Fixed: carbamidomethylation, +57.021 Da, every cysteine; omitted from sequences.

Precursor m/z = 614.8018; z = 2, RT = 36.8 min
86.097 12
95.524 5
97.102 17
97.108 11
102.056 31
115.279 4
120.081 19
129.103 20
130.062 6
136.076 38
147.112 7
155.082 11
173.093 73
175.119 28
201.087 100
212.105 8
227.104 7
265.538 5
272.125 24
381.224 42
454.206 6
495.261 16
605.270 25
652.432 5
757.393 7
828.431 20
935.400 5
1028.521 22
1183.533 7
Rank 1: AEAEAYVNPEK[+8.0142], firm, 99%
Modified residues: a heavy SILAC label on K11
Elemental formula: C47[13C]6H81N11[15N]2O20
Calculated monoisotopic mass: 1227.5863 Da
Mass error: +2.2 ppm
Measured neutral mass: 1227.589 Da
Labelled peaks:
- imm E, 102.056
- imm Y, 136.076
- a2+, 173.093
- b2+, 201.087
- internal-NP, 212.105
- internal-PE, 227.104
- b3+, 272.125
- y3+, 381.224
- y4+, 495.261
- y6+, 757.393
- y7+, 828.431
- y9+, 1028.521

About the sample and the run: The digestion used trypsin. Peptides were fragmented with HCD and the spectra were recorded on Q Exactive Plus.